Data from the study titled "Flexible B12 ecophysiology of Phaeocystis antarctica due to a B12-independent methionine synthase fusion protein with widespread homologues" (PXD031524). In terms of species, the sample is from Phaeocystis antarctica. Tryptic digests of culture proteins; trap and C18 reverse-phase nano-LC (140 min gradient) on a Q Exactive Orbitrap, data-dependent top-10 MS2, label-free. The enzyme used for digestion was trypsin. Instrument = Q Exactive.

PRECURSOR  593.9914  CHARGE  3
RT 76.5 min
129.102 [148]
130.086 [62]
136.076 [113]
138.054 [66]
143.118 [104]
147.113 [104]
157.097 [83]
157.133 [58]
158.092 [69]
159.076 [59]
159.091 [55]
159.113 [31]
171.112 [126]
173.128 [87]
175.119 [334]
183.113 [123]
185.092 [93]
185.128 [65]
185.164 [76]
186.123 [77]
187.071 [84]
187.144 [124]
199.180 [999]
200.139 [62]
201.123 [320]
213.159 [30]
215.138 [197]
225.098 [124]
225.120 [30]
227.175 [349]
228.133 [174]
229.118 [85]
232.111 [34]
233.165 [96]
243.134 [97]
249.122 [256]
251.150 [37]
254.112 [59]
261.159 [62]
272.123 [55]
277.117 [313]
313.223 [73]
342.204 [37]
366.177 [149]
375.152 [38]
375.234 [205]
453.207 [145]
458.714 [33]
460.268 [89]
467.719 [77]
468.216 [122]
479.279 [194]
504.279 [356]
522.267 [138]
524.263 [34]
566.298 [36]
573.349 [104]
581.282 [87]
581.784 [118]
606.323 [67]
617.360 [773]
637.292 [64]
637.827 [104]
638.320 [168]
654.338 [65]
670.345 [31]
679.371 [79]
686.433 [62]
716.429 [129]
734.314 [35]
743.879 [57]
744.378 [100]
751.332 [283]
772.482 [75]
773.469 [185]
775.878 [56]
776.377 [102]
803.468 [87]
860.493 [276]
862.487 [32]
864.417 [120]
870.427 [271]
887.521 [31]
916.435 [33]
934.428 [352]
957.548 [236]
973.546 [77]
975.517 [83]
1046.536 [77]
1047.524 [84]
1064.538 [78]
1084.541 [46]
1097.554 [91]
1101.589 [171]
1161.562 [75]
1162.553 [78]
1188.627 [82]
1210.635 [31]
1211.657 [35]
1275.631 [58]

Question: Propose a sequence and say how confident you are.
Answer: {"LIDIHSPSNSVLESLR": "99%"}

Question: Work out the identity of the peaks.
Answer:
158.092,y1-NH3
175.119,y1
199.180,a2
227.175,b2
254.112,internal-SPS-H2O
272.123,internal-SPS
342.204,b3
366.177,internal-DIH
375.234,y3
453.207,internal-DIHS
504.279,y4
524.263,b10-NH3(2+)
617.360,y5
654.338,y12-H2O(2+)
679.371,b6
716.429,y6
803.468,y7
1046.536,b10-H2O
1047.524,b10-NH3
1064.538,b10
1101.589,y10
1188.627,y11